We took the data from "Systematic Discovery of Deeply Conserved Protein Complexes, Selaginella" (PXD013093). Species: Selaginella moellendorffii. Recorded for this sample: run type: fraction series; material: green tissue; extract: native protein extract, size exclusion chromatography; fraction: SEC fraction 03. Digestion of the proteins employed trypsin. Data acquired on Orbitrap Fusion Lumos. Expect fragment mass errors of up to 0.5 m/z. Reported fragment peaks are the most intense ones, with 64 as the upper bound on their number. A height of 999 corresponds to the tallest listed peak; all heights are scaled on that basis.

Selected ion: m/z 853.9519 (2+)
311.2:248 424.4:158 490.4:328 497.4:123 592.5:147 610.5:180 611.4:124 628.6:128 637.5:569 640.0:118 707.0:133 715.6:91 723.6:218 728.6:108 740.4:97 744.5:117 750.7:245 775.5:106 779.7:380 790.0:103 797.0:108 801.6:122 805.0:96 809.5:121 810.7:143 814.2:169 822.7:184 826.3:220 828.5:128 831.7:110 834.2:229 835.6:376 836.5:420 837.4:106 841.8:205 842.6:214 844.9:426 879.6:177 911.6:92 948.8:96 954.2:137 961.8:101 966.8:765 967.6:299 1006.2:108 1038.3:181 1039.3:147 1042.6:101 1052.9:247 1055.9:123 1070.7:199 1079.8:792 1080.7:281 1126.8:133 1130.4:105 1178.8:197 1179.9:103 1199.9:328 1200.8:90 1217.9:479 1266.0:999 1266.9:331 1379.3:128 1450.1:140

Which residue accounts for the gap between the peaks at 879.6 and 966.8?
For a gap of 87.2, the match is serine (S), with residue mass 87.0.

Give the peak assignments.
311.2 [b3-H2O]; 424.4 [b4-H2O]; 490.4 [y4]; 610.5 [b6-H2O]; 628.6 [b6]; 637.5 [y5]; 723.6 [b7-H2O]; 750.7 [y6]; 810.7 [b8-H2O]; 828.5 [b8]; 844.9 [precursor-H2O²⁺]; 879.6 [y7]; 966.8 [y8]; 967.6 [y8 M+1]; 1052.9 [b10-H2O]; 1070.7 [b10]; 1079.8 [y9]; 1080.7 [y9 M+1]; 1178.8 [y10]; 1179.9 [y10 M+1]; 1199.9 [b11-H2O]; 1217.9 [b11]; 1266.0 [y11]; 1266.9 [y11 M+1]; 1450.1 [y13]

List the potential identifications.
EQAISVLSELFSQQK
Posterior probability: 0.99

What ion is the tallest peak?
The m/z 1266.0 peak is y11, meaning the last 11 residues (SVLSELFSQQK), charge 1+.

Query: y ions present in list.
y4, y5, y6, y7, y8, y9, y10, y11 and y13.

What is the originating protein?
PCI domain-containing protein (SELMODRAFT_437978, D8QSI4), residues 50 to 64; it is shared, with other genes numbering 1.